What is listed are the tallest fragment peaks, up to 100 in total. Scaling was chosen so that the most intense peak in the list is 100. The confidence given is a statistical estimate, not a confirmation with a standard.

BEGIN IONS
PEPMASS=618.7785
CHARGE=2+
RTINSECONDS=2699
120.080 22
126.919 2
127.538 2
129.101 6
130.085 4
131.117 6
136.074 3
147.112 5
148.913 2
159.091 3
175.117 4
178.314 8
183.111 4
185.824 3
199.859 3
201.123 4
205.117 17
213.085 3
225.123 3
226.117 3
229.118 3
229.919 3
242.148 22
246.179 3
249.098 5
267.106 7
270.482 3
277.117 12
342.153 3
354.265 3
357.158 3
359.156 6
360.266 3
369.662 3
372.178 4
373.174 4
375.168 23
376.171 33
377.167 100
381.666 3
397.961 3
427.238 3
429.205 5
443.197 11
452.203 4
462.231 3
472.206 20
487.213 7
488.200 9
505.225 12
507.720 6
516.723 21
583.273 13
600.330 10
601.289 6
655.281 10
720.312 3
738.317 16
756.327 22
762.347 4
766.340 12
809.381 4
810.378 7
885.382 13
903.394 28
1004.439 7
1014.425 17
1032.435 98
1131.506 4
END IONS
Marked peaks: 205.117 y2 +VS | 267.106 b2 +EH | 655.281 b6 | 756.327 b7 +T | 903.394 b8 +F | 452.203 b8(2+) | 1032.435 b9 +E | 516.723 b9(2+) | 1131.506 b10 +V | 249.098 b2-H2O | 738.317 b7-H2O | 369.662 b7-H2O(2+) | 885.382 b8-H2O | 443.197 b8-H2O(2+) | 1014.425 b9-H2O | 507.720 b9-H2O(2+) | 1004.439 a9 | 201.123 internal EV-CO | 229.118 internal EV | 277.117 internal FE | 120.080 imm. F | 136.074 imm. Y
Shortlist:
#1 EHPYGATFEVS (prob. 99%)
Modified residues: none
Chemical formula: C56H77N13O19
Precursor error: -2.8 ppm
Intensity explained: 46%
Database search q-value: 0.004
Measured neutral mass: 1235.542 Da
Order not fixed by the main ion series: E1-H2, P3-A6

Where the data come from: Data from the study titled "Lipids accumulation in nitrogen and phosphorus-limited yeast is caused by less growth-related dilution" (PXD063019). Species in the dataset: Yarrowia lipolytica and Rhodotorula toruloides. Sample details: strain: IFO0880; material: cells; method: label-free data-dependent acquisition, Orbitrap Fusion Lumos. The protease used was trypsin. MS2 fragmentation method: HCD.